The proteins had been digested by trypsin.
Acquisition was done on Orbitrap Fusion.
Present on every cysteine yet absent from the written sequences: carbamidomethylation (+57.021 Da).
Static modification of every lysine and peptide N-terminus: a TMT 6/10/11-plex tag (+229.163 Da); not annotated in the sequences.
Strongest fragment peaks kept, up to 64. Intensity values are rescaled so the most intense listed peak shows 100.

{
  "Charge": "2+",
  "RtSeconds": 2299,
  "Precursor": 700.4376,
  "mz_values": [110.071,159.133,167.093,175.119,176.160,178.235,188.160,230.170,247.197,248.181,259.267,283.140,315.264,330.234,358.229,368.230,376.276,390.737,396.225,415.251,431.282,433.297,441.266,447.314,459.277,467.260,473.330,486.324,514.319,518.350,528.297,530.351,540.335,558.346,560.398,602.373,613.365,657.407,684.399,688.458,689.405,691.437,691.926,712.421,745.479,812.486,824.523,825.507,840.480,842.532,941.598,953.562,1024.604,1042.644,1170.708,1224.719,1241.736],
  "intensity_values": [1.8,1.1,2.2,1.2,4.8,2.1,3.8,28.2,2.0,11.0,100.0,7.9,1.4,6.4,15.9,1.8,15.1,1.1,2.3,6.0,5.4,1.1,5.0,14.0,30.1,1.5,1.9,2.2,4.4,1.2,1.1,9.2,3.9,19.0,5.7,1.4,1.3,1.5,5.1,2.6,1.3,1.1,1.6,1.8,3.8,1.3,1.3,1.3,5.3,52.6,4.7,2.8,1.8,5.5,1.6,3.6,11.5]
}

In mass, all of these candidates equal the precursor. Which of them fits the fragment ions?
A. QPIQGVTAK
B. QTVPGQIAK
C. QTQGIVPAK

Answer: B

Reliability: confident, 99%
Fragment matches:
- y1, 376.28
- y2, 447.31
- y3, 560.40
- y4, 688.46
- y5, 745.48
- y6, 842.53
- y7, 941.60
- y8, 1042.64
- b1, 358.23
- b2, 459.28
- b3, 558.35
- b5, 712.42
- b6, 840.48
- b7, 953.56
- b8, 1024.60
- y6-NH3, 825.51
- b2-H2O, 441.27
- b3-H2O, 540.34
- a1, 330.23
- a2, 431.28
- a3, 530.35
- a6, 812.49
- precursor-H2O++, 691.44
- precursor-NH3++, 691.93
- internal-PGQ, 283.14
- internal-PGQI, 396.23
- internal-PGQIA, 467.26
- intact tag, 230.17